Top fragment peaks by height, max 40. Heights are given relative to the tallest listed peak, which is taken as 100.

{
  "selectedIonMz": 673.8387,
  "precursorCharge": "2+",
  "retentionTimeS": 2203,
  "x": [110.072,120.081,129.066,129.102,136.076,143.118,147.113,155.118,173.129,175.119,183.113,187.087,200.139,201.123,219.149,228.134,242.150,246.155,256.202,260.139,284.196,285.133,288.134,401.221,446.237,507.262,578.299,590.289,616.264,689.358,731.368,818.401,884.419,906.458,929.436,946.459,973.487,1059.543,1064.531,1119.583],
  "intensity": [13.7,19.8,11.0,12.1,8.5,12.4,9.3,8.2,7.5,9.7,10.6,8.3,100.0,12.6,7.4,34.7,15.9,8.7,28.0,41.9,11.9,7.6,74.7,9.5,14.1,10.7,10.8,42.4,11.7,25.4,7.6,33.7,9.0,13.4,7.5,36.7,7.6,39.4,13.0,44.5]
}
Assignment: TWLQEVGSPSSR - 0.99
Theoretical neutral mass: 1345.6626 Da | Precursor error: +0.2 ppm | Bonds covered: 7 of 11 | From protein: acylphosphatase (PSYICH_LOCUS10385, A0A9P0D1R3)
Peaks accounted for: y1 at 175.119; y4 at 446.237; y6 at 590.289; y7 at 689.358; y8 at 818.401; y9 at 946.459; y10 at 1059.543; b2 at 288.134; b3 at 401.221; y9-NH3 at 929.436; b8-NH3 at 884.419; a2 at 260.139; internal LQ at 242.150

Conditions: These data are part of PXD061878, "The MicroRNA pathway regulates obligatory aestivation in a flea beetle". Organism(s): Psylliodes chrysocephalus. Recorded for this sample: material: whole body, adult females (pool of 4). Digestion enzyme: trypsin. Instrument and fragmentation method: Q Exactive, HCD.